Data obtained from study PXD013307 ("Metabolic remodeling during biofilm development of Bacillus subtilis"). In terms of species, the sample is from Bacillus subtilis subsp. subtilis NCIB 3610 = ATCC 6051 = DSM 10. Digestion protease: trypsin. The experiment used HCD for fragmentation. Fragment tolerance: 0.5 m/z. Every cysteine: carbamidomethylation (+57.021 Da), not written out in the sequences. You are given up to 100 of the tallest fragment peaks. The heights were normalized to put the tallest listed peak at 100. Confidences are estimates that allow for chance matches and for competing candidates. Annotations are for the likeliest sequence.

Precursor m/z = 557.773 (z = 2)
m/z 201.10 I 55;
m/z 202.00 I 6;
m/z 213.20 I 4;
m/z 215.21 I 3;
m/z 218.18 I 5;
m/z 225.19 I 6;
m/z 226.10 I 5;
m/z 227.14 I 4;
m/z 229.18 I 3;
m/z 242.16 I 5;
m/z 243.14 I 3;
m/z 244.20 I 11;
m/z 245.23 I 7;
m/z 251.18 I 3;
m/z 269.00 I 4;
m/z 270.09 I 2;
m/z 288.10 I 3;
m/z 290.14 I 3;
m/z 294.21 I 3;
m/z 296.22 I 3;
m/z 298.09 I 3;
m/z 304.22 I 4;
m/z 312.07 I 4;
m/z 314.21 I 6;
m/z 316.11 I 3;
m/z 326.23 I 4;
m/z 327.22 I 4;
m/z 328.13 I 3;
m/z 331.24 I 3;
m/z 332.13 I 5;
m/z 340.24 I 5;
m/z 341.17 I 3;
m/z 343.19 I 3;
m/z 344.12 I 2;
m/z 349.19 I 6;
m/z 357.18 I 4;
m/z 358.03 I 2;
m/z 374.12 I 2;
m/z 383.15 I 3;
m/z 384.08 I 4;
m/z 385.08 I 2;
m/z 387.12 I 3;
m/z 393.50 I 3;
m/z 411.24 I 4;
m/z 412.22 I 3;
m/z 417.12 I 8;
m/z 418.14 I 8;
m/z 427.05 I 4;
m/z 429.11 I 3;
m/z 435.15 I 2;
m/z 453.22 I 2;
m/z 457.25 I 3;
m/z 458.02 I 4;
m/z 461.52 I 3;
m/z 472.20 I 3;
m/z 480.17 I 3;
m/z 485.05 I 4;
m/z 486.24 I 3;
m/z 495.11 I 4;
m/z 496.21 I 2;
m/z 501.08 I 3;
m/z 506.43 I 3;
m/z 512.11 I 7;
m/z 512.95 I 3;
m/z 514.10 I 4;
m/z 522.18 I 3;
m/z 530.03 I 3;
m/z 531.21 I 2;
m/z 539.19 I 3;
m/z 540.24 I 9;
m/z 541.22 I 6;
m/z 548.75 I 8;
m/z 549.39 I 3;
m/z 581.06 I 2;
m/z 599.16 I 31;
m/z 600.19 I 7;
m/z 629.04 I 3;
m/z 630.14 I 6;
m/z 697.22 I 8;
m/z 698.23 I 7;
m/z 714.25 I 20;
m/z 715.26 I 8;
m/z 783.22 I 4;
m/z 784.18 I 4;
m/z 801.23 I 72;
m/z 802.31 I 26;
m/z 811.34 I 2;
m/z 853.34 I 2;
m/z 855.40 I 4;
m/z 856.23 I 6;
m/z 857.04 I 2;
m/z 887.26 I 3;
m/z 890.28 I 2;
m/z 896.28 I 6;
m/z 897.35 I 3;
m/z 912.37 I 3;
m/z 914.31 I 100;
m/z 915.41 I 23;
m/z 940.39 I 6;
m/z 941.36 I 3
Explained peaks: 349.19 y3 +SSR; 512.11 y4 +Y; 599.16 y5 +S; 714.25 y6 +D; 801.23 y7 +S; 914.31 y8 +I; 201.10 b2 +TV; 314.21 b3 +I; 853.34 b8; 940.39 b9 +S; 244.20 y2-H2O; 332.13 y3-NH3; 495.11 y4-NH3; 697.22 y6-NH3; 783.22 y7-H2O; 383.15 b4-H2O; 512.95 y4 iso1; 600.19 y5 iso1; 715.26 y6 iso1; 802.31 y7 iso1; 915.41 y8 iso1; 941.36 b9 iso1
Best match: TVISDSYSSR
Confidence: very high, 99%
Mods: none | Monoisotopic mass: 1113.5302 Da | Explained intensity: 58% | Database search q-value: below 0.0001 | Protein: Sporulation kinase D (kinD, O31671) | Protein positions: 143-152 | Stretches of unproven order: T1-V2